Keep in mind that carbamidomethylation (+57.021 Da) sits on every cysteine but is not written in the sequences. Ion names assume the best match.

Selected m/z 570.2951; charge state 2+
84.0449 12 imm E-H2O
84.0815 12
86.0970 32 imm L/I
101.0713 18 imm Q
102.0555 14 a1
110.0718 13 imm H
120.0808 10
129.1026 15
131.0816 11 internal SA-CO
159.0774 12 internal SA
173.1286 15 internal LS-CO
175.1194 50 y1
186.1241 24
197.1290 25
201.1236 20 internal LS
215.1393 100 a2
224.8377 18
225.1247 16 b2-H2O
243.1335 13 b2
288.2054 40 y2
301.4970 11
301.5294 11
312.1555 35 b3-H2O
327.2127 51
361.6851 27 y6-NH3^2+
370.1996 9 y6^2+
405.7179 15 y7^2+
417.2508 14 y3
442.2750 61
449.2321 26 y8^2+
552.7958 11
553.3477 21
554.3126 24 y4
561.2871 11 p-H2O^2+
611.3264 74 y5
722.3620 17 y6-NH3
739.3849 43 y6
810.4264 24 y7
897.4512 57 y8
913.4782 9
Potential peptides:
1. ELSAQGHELR | 99%
Mods: none
Chemical formula: C47H78N16O17
Precursor error: +2.2 ppm
Intensity explained: 73%
Bond coverage: 8 of 9
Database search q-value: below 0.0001
Protein match: SDR family NAD(P)-dependent oxidoreductase (OGH68_34205, A0ABY6IIM6)
Taxon: Streptomyces peucetius
Precursor neutral mass: 1138.576 Da

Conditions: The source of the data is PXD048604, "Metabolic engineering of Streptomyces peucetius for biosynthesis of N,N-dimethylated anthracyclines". Organism of origin: Streptomyces peucetius subsp. caesius. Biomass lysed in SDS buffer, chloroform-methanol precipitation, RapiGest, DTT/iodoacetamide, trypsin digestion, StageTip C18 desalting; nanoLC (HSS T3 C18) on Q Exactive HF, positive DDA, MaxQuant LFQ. Protein digestion was performed with trypsin. MS/MS on Q Exactive HF, fragmentation by HCD.